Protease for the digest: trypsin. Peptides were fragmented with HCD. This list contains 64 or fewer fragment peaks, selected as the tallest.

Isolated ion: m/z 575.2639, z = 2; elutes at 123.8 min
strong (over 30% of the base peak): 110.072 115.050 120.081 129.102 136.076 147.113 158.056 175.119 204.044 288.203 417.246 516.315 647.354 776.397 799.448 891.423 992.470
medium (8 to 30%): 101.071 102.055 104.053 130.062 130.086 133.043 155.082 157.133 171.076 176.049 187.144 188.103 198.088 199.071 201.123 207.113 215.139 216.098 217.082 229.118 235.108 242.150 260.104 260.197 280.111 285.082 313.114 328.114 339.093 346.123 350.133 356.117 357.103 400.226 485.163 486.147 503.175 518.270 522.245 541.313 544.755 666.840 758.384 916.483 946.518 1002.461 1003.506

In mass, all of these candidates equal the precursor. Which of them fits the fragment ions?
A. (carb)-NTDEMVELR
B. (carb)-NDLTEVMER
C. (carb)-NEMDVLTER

Selected: A, (carb)-NTDEMVELR.

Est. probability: 99%
Matched peaks:
| m/z | ion |
|---|---|
| 102.055 | Imm-E |
| 104.053 | Imm-M |
| 130.062 | a1 |
| 158.056 | b1 |
| 175.119 | y1 |
| 199.071 | internal TD-18 |
| 201.123 | internal VE-28 |
| 217.082 | internal TD |
| 229.118 | internal VE |
| 288.203 | y2 |
| 328.114 | internal TDE-18 |
| 346.123 | internal TDE |
| 356.117 | b3-18 |
| 357.103 | b3-17 |
| 417.246 | y3 |
| 485.163 | b4-18 |
| 486.147 | b4-17 |
| 503.175 | b4 |
| 516.315 | y4 |
| 647.354 | y5 |
| 758.384 | y6-18 |
| 776.397 | y6 |
| 891.423 | y7 |
| 992.470 | y8 |